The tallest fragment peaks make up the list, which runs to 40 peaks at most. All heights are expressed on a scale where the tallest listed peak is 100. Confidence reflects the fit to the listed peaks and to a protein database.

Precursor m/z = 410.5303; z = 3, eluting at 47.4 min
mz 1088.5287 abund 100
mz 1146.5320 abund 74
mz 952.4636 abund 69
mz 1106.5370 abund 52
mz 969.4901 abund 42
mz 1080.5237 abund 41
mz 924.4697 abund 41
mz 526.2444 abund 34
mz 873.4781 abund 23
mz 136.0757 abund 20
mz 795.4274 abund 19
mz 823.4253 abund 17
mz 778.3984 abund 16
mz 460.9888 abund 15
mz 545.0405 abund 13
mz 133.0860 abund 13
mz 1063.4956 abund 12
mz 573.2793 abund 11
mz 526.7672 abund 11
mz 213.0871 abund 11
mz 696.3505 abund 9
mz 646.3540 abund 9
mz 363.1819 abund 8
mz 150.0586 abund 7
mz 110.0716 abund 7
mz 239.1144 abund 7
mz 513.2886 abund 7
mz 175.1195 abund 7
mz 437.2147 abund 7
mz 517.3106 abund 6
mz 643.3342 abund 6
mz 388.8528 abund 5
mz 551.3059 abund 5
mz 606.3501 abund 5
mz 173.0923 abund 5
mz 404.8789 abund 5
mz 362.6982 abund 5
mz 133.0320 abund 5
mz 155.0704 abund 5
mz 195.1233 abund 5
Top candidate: AERRFYEQM
Reliability: 0.95
Modified residues: none; Chemical formula: C53H80N16O16S; Error: +2.6 ppm; Precursor neutral mass: 1228.569 Da; Stretches of unproven order: A1-R4, F5-Y6
Marked peaks:
952.46: b7
1080.52: b8
924.47: a7
136.08: imm. Y
795.43: a6
823.43: b6
1063.50: b8-NH3
150.06: y1
513.29: b4
643.33: b5-NH3
173.09: a2

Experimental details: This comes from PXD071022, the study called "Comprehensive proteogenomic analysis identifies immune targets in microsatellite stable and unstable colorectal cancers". Biological source: Homo sapiens. The sample: material: primary tumor tissue (colon); clinical group: colorectal adenocarcinoma; extract: HLA class I peptides (W6/32 immunoprecipitation). Measurement was carried out with no protease digestion. Instrument of acquisition: Orbitrap Ascend.